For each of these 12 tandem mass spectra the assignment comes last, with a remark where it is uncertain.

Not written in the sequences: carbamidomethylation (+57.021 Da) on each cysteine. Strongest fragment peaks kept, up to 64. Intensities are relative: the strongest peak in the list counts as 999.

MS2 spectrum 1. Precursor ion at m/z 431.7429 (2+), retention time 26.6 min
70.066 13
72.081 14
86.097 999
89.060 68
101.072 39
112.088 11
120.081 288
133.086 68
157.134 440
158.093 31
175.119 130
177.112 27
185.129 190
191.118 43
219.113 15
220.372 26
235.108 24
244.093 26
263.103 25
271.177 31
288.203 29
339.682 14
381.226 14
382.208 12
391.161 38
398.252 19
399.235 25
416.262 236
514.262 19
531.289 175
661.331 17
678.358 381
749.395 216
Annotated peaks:
86.097 → immonium L/I
157.134 → a2
678.358 → y5
120.081 → immonium F
416.262 → y3
749.395 → y6
185.129 → b2
531.289 → y4
175.119 → y1
191.118 → int(AF-CO)
101.072 → immonium Q
391.161 → int(FDQ)
158.093 → y1-NH3
271.177 → y2-NH3
288.203 → y2
244.093 → int(DQ)
263.103 → int(FD)
399.235 → y3-NH3
235.108 → int(FD-CO)
398.252 → y3-H2O
514.262 → y4-NH3
661.331 → y5-NH3
219.113 → int(AF)
339.682 → y5^2
112.088 → immonium R-NH3
Candidate sequences: {"LAFDQLR": "very strong"}
Molecular formula: C39H63N11O11
Intensity explained: 93%

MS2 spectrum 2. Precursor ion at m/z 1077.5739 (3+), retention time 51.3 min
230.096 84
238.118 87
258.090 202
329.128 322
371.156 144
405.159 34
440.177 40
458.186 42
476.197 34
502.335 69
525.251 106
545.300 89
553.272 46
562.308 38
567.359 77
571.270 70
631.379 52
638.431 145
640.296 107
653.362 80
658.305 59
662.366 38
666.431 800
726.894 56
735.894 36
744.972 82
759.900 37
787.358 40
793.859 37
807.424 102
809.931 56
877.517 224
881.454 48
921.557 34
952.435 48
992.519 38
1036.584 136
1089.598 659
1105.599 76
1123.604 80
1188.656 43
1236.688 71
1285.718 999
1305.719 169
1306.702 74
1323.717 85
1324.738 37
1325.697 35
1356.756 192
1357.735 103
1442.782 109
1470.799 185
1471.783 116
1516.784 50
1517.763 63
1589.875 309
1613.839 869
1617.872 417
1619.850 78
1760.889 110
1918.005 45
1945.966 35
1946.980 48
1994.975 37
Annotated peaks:
1285.718 → y11
1613.839 → y14
666.431 → b6
1089.598 → y9
1617.872 → b15
329.128 → int(PCA)
1589.875 → a15
877.517 → y7
258.090 → int(PC)
1356.756 → y12
1470.799 → b14
1305.719 → b13-H2O
638.431 → a6
371.156 → int(PGTD)
1036.584 → b10
1760.889 → y15
525.251 → int(PCAPV)
807.424 → y14^2
545.300 → y9^2
1323.717 → b13
230.096 → int(PC-CO)
1123.604 → b11
653.362 → b13-H2O^2
567.359 → b5
1105.599 → b11-H2O
1306.702 → b13-NH3
1236.688 → b12
571.270 → int(PGTDSL)
502.335 → y4
726.894 → b14-H2O^2
631.379 → y5
1516.784 → y13
1946.980 → b18 13C
1188.656 → y10
458.186 → int(PGTDS)
562.308 → b11^2
662.366 → b13^2
1994.975 → y17
735.894 → b14^2
1945.966 → b18
921.557 → b9
405.159 → int(FPC)
476.197 → int(FPCA)
Candidate sequences: {"RPSLLVPGTDSLSFFPCAPVPDFVETLIR": "very strong"}
Molecular formula: C149H232N36O42S
Intensity explained: 85%

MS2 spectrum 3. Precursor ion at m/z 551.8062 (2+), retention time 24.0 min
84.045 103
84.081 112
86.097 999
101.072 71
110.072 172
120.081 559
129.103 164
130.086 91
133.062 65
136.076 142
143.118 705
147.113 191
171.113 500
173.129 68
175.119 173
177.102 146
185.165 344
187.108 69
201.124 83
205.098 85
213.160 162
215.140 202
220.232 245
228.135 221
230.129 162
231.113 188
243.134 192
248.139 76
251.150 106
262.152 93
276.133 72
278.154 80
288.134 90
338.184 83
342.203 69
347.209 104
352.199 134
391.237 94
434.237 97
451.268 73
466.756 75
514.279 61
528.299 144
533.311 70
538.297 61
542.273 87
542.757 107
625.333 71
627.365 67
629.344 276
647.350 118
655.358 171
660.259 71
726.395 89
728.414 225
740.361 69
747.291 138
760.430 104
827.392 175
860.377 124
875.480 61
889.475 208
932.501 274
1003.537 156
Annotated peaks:
86.097 → immonium L/I
143.118 → a2
120.081 → immonium F
171.113 → b2
629.344 → y5
932.501 → y8
728.414 → y6
228.135 → b3
147.113 → y1
110.072 → immonium H
129.103 → y1-H2O
1003.537 → y9
177.102 → int(GF-CO)
528.299 → y4
352.199 → int(THL)
84.081 → immonium K-NH3
251.150 → int(HL)
391.237 → y3
130.086 → y1-NH3
205.098 → int(GF)
338.184 → int(VTH)
201.124 → int(VT)
278.154 → y2
466.756 → y8^2
451.268 → int(VTHL)
276.133 → int(AGF)
173.129 → int(VT-CO)
875.480 → y7
Candidate sequences: {"VAGFVTHLMK": "very strong"}
Molecular formula: C51H83N13O12S
Intensity explained: 57%

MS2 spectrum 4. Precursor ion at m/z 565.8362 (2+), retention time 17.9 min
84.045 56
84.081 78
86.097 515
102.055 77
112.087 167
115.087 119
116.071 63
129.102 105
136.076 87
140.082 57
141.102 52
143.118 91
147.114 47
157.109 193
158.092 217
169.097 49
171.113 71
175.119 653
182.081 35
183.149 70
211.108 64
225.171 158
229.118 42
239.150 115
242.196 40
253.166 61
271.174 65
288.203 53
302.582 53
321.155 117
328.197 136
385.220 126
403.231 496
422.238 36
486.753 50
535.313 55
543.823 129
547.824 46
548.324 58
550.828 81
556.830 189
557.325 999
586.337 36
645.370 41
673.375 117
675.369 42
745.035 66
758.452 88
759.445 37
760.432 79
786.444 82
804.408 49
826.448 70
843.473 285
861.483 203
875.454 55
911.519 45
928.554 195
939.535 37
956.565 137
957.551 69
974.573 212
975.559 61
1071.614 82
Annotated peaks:
557.325 → precursor-NH3^2
175.119 → y1
86.097 → immonium L/I
843.473 → b9
158.092 → y1-NH3
974.573 → y10
861.483 → y9
157.109 → y1-H2O
556.830 → precursor-H2O^2
112.087 → immonium R-NH3
956.565 → b10
328.197 → y3-NH3
385.220 → b8-NH3^2
673.375 → b7
143.118 → int(LG-CO)
758.452 → a8
786.444 → b8
760.432 → y8
171.113 → int(LG)
826.448 → b9-NH3
957.551 → y10-NH3
271.174 → y2-NH3
253.166 → b2-NH3
288.203 → y2
645.370 → a7
242.196 → a2
939.535 → b10-NH3
586.337 → b6
422.238 → b9^2
Candidate sequences: {"RLTSGASLGLR": "very strong"}
Molecular formula: C47H87N17O15
Intensity explained: 63%

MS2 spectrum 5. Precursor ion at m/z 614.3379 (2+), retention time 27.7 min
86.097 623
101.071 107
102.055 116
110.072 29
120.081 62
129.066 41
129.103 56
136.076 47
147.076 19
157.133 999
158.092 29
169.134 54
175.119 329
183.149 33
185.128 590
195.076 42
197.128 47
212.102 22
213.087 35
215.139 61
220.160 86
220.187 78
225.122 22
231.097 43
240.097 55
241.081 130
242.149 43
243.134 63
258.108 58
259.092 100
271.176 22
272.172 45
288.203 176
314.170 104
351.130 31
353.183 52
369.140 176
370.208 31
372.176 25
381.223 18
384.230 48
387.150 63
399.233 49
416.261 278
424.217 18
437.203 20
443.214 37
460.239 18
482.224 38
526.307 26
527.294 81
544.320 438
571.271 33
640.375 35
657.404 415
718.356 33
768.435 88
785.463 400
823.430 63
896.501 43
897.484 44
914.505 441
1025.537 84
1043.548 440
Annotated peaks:
157.133 → int(AL-CO)
86.097 → immonium L/I
185.128 → int(AL)
544.320 → y5
657.404 → y6
785.463 → y7
175.119 → y1
416.261 → y4
241.081 → b2-H2O
102.055 → a1
101.071 → immonium Q
314.170 → int(EAL)
259.092 → b2
768.435 → y7-NH3
527.294 → y5-NH3
399.233 → y4-NH3
242.149 → int(LQ)
231.097 → a2
443.214 → b4
640.375 → y6-NH3
571.271 → b5
370.208 → int(QLQ)
158.092 → y1-NH3
Candidate sequences: {"EEALQLQAAVR": "moderate"}

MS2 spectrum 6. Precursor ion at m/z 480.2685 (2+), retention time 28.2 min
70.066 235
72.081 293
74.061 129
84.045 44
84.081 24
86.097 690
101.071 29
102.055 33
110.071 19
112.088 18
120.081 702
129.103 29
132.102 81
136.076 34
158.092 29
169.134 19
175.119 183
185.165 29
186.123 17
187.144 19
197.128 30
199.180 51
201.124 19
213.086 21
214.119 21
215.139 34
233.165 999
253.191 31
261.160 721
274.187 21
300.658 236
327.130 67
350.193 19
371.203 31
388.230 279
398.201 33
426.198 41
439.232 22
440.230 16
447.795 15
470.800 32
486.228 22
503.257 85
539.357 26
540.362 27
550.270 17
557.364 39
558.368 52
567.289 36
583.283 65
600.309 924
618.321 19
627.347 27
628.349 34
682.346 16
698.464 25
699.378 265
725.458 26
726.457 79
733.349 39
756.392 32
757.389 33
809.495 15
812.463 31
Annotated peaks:
233.165 → a2
600.309 → y5
261.160 → b2
120.081 → immonium F
86.097 → immonium L/I
72.081 → immonium V
388.230 → y3
699.378 → y6
300.658 → y5^2
70.066 → immonium P
175.119 → y1
503.257 → y4
327.130 → int(PDN)
583.283 → y5-NH3
426.198 → int(VPDN)
812.463 → y7
371.203 → y3-NH3
197.128 → int(VP)
158.092 → y1-NH3
486.228 → y4-NH3
274.187 → y2
213.086 → int(PD)
214.119 → int(NV)
169.134 → int(VP-CO)
350.193 → y6^2
112.088 → immonium R-NH3
186.123 → int(NV-CO)
682.346 → y6-NH3
Candidate sequences: {"FLVPDNVR": "very strong"}
Molecular formula: C44H70N12O12
Intensity explained: 83%

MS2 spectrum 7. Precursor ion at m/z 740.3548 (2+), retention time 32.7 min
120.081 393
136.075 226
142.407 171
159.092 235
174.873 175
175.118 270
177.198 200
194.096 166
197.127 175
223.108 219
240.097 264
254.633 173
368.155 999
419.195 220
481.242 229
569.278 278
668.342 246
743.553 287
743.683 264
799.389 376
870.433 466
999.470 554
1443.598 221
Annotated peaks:
368.155 → b3
999.470 → y8
870.433 → y7
799.389 → y6
569.278 → y4
175.118 → y1
240.097 → b2
668.342 → y5
481.242 → b4
Candidate sequences: {"(pyro)-QQQLEAMVEQHR": "very strong"}
Molecular formula: C61H98N20O21S
Intensity explained: 54%

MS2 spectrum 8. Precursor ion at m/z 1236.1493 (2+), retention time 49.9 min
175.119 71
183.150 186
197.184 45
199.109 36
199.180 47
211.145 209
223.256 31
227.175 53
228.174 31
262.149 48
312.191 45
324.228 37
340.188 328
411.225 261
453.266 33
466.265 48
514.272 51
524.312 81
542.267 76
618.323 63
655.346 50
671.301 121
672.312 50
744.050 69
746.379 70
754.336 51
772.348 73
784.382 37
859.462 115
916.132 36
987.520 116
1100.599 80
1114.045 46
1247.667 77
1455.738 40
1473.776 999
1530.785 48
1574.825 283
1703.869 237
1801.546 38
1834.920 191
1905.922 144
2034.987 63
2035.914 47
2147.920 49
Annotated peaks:
1473.776 → y12
340.188 → int(PLE)
1574.825 → y13
411.225 → int(PLEA)
1703.869 → y14
211.145 → int(LP)
1834.920 → y15
183.150 → int(LP-CO)
1905.922 → y16
987.520 → y8
859.462 → y7
1100.599 → y9
1247.667 → y10
542.267 → int(PLEAM)
175.119 → y1
746.379 → y6
2034.987 → y17
618.323 → y5
227.175 → b2
262.149 → y2
199.180 → a2
1114.045 → y19-H2O^2
1455.738 → y12-H2O
324.228 → b3
199.109 → int(TP)
Candidate sequences: {"LLPLEAMETPEFLQLQNEISR": "very strong"}
Molecular formula: C110H179N27O35S
Intensity explained: 79%

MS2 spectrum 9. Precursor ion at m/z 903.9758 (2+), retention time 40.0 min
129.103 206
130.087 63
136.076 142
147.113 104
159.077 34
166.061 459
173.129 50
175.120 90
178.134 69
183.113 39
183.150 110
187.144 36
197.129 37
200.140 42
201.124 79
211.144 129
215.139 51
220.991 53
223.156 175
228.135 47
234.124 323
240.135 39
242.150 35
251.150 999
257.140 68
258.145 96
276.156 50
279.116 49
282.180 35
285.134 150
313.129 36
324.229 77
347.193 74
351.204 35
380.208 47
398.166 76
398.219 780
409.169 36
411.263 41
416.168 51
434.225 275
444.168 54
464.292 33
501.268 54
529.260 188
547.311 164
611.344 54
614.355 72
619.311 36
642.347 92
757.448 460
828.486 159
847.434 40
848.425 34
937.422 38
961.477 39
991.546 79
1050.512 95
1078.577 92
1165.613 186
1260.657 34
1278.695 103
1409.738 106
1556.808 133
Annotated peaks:
251.150 → b2
398.219 → b3
757.448 → y7
434.225 → y4
129.103 → y1-H2O
529.260 → b4
1165.613 → y11
223.156 → a2
547.311 → y5
828.486 → y8
285.134 → int(HF)
136.076 → immonium Y
1556.808 → y14
211.144 → int(PI)
183.150 → int(PI-CO)
1409.738 → y13
147.113 → y1
1278.695 → y12
258.145 → y2-H2O
1050.512 → b9
642.347 → b5
1078.577 → y10
201.124 → int(LS)
991.546 → y9
324.229 → int(PII)
347.193 → y3
257.140 → int(HF-CO)
130.087 → y1-NH3
501.268 → a4
611.344 → int(PIISAE)
173.129 → int(LS-CO)
276.156 → y2
279.116 → int(FM)
380.208 → b3-H2O
411.263 → int(PIIS)
847.434 → y15^2
183.113 → int(LS-H2O)
282.180 → int(API)
159.077 → int(SA)
1260.657 → b11
Candidate sequences: {"IHFMLSSYAPIISAEK": "very strong"}
Molecular formula: C84H131N19O23S
Intensity explained: 76%

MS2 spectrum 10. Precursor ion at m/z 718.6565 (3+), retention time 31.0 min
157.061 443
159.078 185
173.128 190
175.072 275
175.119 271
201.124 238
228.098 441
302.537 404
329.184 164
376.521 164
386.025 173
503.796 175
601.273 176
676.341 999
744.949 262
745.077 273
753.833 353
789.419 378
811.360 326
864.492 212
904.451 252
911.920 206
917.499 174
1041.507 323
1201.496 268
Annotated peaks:
676.341 → y5
157.061 → b2-H2O
228.098 → b3-H2O
789.419 → y6
753.833 → y12^2
811.360 → y13^2
1041.507 → y8
175.072 → b2
175.119 → y1
904.451 → y7
201.124 → int(SL)
173.128 → int(SL-CO)
159.078 → int(SA)
601.273 → y9^2
Candidate sequences: {"SSASSLDFASCHDIPEQFR": "very strong"}
Molecular formula: C91H136N26O33S
Intensity explained: 66%

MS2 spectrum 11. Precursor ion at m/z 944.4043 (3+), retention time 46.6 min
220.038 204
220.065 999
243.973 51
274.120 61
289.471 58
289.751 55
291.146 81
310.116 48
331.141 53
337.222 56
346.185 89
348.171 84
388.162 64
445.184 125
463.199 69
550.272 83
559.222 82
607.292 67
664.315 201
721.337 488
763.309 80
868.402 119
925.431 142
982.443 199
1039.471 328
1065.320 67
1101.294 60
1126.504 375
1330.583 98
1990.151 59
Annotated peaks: no ion series assigned
Candidate sequences: none found

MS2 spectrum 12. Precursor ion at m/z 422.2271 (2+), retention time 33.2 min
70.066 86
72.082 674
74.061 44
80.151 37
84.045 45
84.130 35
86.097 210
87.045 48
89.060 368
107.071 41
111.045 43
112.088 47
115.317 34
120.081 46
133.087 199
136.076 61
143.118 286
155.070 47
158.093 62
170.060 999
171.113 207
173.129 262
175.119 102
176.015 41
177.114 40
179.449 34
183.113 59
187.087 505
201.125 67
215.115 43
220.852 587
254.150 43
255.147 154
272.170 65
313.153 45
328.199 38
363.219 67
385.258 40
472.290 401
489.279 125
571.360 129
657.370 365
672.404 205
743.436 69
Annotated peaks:
472.290 → y4
657.370 → y6
86.097 → immonium L/I
175.119 → y1
70.066 → immonium P
272.170 → y5^2
158.093 → y1-NH3
112.088 → immonium R-NH3
385.258 → y3
Candidate sequences: {"WNASPLR": "strong"}
Molecular formula: C38H58N12O10
Intensity explained: 19%

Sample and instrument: Material from Toxoplasma gondii RH was analysed. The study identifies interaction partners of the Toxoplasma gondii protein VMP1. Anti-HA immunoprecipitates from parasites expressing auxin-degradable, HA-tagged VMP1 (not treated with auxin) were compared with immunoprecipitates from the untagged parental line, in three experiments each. The sample: strain: RH TIR1; material: tachyzoites grown in human foreskin fibroblasts; genotype: parental (RHTIR1); treatment: no auxin (IAA); time: 48 h post-infection; extract: anti-HA immunoprecipitate. Digestion enzyme: trypsin. Acquisition: HCD on Q Exactive HF.